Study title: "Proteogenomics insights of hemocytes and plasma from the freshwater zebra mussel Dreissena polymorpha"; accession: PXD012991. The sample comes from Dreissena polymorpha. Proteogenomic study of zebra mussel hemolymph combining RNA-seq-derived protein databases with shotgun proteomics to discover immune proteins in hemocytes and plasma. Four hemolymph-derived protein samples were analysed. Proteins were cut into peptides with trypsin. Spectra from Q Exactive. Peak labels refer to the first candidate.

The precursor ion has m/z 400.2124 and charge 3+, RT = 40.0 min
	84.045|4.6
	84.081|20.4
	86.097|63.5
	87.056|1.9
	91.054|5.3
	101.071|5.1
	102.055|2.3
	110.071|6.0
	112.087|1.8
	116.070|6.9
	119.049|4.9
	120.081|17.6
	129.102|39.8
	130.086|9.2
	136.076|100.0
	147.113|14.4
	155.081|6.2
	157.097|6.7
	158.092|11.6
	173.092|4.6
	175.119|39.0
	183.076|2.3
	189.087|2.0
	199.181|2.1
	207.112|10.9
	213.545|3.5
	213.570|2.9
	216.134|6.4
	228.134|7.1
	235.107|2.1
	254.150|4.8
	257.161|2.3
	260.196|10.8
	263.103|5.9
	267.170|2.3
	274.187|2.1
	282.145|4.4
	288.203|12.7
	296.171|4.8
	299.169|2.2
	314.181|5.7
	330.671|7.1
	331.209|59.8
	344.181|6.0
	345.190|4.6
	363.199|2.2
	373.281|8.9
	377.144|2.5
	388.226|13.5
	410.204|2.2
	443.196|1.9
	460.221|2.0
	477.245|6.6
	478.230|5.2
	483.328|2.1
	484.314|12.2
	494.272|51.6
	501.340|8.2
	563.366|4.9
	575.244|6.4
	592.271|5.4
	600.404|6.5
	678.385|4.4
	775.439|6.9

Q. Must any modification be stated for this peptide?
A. None.

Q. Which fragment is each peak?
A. 175.119 y1; 274.187 y2; 331.209 y3; 494.272 y4; 216.134 b2; 363.199 b3; 478.230 b4; 592.271 b5; 158.092 y1-NH3; 257.161 y2-NH3; 314.181 y3-NH3; 477.245 y4-NH3; 410.204 y7-NH3^2; 345.190 b3-H2O; 460.221 b4-H2O; 575.244 b5-NH3; 129.102 int(GV-CO); 157.097 int(GV); 228.134 int(NL); 235.107 int(FD-CO); 263.103 int(FD); 377.144 int(FDN); 84.081 imm(K-NH3); 86.097 imm(L/I); 87.056 imm(N); 112.087 imm(R-NH3); 120.081 imm(F); 136.076 imm(Y)

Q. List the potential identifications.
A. SKFDNLYGVR
How sure: near certain

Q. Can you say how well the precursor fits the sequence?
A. Error in ppm: +1.0 (calculated m/z 400.2120).